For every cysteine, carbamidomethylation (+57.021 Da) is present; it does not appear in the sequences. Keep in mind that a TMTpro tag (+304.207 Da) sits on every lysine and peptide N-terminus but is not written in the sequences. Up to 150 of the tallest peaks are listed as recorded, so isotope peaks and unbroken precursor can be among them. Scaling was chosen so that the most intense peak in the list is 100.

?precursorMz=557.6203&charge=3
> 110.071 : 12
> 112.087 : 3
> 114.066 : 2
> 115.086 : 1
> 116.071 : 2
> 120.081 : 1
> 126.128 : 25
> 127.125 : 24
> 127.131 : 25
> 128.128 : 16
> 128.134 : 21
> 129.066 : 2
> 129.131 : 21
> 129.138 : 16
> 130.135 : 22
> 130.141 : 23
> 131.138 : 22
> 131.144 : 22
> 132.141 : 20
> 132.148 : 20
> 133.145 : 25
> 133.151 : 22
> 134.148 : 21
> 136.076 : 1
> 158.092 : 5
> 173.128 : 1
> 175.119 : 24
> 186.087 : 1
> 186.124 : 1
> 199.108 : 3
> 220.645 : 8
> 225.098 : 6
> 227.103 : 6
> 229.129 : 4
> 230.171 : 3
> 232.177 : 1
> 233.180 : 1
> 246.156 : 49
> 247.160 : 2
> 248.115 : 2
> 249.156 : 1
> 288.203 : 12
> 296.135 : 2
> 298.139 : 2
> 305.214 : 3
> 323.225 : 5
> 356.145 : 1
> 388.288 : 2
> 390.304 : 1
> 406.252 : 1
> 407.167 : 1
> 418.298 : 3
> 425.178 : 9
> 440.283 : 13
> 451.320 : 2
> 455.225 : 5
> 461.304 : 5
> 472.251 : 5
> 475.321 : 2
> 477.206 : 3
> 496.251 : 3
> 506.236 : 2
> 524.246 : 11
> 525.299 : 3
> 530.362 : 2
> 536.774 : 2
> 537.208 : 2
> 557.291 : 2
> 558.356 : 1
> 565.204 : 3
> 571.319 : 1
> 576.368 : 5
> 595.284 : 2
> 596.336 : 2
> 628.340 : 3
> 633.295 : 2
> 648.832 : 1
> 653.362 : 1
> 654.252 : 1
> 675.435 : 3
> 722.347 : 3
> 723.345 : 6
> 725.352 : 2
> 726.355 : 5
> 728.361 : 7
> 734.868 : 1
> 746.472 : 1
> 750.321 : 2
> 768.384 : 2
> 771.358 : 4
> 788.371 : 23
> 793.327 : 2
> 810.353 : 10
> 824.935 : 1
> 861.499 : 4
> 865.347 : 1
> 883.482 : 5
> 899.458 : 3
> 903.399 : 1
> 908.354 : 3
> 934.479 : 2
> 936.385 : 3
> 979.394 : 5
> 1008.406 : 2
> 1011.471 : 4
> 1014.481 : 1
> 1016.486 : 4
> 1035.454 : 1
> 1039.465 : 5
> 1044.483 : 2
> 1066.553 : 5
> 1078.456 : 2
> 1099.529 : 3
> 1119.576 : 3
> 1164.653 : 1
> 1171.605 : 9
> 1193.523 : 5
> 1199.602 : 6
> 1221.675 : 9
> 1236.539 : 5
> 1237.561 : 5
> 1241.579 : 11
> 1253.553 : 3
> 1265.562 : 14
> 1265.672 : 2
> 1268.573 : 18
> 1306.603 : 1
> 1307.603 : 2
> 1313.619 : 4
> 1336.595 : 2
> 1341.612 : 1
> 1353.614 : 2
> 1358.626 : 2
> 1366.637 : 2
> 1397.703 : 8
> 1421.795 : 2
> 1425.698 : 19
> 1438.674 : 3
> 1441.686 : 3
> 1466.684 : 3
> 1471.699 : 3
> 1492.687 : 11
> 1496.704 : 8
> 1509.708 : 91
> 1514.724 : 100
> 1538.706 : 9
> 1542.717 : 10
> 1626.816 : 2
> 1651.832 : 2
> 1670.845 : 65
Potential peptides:
1) LGTVADCGVPEAR with a sodium ion in place of a proton (+21.982 Da) (unlocalised) [0.90]
Annotated peaks: 112.09 R-NH3 immonium; 126.13 tag reporter; 127.13 tag reporter; 127.13 tag reporter; 128.13 tag reporter; 128.13 tag reporter; 129.13 tag reporter; 129.14 tag reporter; 130.14 tag reporter; 130.14 tag reporter; 131.14 tag reporter; 131.14 tag reporter; 132.14 tag reporter; 132.15 tag reporter; 133.15 tag reporter; 133.15 tag reporter; 134.15 tag reporter; 158.09 y1-NH3; 175.12 y1; 229.13 y2-NH3; 246.16 y2; 247.16 y2 M+1; 298.14 int(PEA); 305.21 cleaved tag; 390.30 a1; 418.30 b1; 455.23 y4-NH3; 472.25 y4; 475.32 b2; 571.32 y5; 576.37 b3; 628.34 y6; 675.44 b4; 746.47 b5; 788.37 y7; 883.48 b6; 908.35 y8-NH3; 979.39 y9-NH3; 1078.46 y10-NH3; 1171.61 a9; 1199.60 b9; 1236.54 y12-NH3; 1253.55 y12; 1397.70 a11; 1425.70 b11; 1670.85 parent

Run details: In terms of species, the sample is from Rattus norvegicus. Recorded for this sample: material: hippocampus; time: young adult (8 weeks old at start); tmt mix: ethanol gavage and water gavage rats; fraction: 21. Protease: trypsin. The peptides were measured on Q Exactive HF.